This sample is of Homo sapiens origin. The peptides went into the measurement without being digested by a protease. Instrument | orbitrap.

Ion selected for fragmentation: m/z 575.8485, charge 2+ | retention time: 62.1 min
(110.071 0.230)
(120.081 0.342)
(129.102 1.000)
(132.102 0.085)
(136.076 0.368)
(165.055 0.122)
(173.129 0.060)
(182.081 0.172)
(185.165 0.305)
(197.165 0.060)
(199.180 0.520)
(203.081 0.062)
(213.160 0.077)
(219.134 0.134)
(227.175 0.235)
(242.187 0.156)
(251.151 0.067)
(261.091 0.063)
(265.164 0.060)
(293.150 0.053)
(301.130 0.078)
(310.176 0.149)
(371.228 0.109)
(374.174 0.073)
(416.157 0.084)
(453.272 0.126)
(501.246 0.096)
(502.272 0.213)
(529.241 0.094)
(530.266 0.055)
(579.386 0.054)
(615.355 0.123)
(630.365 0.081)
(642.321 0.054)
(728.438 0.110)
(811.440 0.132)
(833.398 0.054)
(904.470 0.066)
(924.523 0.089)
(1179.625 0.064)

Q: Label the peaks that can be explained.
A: y1 at 182.081; y2 at 310.176; y6 at 811.440; y7 at 924.523; b2 at 227.175; b6 at 728.438; y2-17 at 293.150; b5-18 at 579.386; a2 at 199.180; internal-LKE at 371.228; internal-EML at 374.174; internal-LKEM at 502.272; Y immonium at 136.076

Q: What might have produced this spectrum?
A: LLLKEMLKY
Reliability: 99%
Other candidates: none

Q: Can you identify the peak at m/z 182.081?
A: It is y1 at m/z 182.081: the last residue (Y), charge 1+.

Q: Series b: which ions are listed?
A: b2 and b6.

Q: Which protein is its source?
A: Guanine nucleotide exchange factor DBS (MCF2L, O15068), residues 776 to 784.